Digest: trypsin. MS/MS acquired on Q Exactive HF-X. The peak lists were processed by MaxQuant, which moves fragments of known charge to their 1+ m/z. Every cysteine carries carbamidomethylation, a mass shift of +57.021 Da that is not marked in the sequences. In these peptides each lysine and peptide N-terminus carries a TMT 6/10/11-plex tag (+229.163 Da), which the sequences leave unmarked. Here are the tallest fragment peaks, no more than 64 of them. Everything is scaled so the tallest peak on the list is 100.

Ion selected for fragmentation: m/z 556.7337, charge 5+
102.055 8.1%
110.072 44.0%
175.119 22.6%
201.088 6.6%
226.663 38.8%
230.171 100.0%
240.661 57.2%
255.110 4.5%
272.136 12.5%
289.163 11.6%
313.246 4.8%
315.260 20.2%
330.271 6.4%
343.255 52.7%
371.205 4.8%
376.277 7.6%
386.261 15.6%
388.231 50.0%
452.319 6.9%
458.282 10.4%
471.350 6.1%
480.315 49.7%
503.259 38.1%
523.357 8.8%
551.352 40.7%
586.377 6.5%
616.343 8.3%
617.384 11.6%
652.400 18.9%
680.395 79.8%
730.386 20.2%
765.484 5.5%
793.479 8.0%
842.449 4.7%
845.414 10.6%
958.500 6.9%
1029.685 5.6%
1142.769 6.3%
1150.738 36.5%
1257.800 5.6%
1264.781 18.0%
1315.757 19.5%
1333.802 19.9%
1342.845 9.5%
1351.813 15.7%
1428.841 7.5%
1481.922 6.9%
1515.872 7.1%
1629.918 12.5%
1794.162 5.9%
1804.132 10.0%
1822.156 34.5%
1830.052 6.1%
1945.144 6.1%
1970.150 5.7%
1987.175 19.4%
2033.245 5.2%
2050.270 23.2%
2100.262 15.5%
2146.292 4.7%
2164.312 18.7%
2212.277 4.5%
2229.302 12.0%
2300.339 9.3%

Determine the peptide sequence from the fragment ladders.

The precursor ion (m/z 556.7337, charge 5+) has a neutral mass of 2778.632 Da.

The y series goes from the C-terminus, and its starting value is water plus a proton (19.018):
y1 175.119: +156.101 = R
y2 289.163: +114.044 = N
y3 388.231: +99.068 = V
y4 503.259: +115.028 = D
y5 616.343: +113.084 = L/I
y6 730.386: +114.043 = N
y7 845.414: +115.028 = D
y8 958.500: +113.086 = L/I
y9 1315.757: +357.257 = K(+229.16)
y10 1428.841: +113.084 = L/I
y11 1515.872: +87.031 = S
y12 1629.918: +114.046 = N
y13 1987.175: +357.257 = K(+229.16)
y14 2100.262: +113.087 = L/I
y15 2229.302: +129.040 = E
y16 2300.339: +71.037 = A
Spacing between the final y ion and MH+: 479.30 = possibly H + L/I, after taking off the terminal +229.16

From the N-terminus, the b series, with one proton (1.007) as its origin:
b1 343.255: +342.248 = L/I with the terminal +229.16
b2 480.315: +137.060 = H
b3 551.352: +71.037 = A
b4 680.395: +129.043 = E
b5 793.479: +113.084 = L/I
b6 1150.738: +357.259 = K(+229.16)
b7 1264.781: +114.043 = N
b8 1351.813: +87.032 = S
b10 1822.156: +470.343 = possibly K(+229.16) + L/I
b12 2050.270: +228.114 = possibly D + L/I, or E + V
b13 2164.312: +114.042 = N

Spectrum assigned to IHAEIKNSLKIDNLDVNR (calc. 2778.632 Da). Caveat: nothing in these steps tells L from I.

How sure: 99%
Assigned peaks: Imm-E 102.055, Imm-H 110.072, y1 175.119, AE internal 201.088, cleaved tag 230.171, b2^2 240.661, y2-NH3 272.136, y2 289.163, a1 315.260, b1 343.255, y3-NH3 371.205, y3 388.231, a2 452.319, IK internal 471.350, b2 480.315, y4 503.259, a3 523.357, b3 551.352, KID internal 586.377, y5 616.343, a4 652.400, b4 680.395, y6 730.386, a5 765.484, b5 793.479, y7 845.414, y8 958.500, b6 1150.738, b7 1264.781, y9 1315.757, b8-H2O 1333.802, b8 1351.813, y10 1428.841, y11 1515.872, y12 1629.918, a10 1794.162, b10-H2O 1804.132, b10 1822.156, y13-NH3 1970.150, y13 1987.175, b12-NH3 2033.245, b12 2050.270, y14 2100.262, b13-H2O 2146.292, b13 2164.312, y15-NH3 2212.277, y15 2229.302, y16 2300.339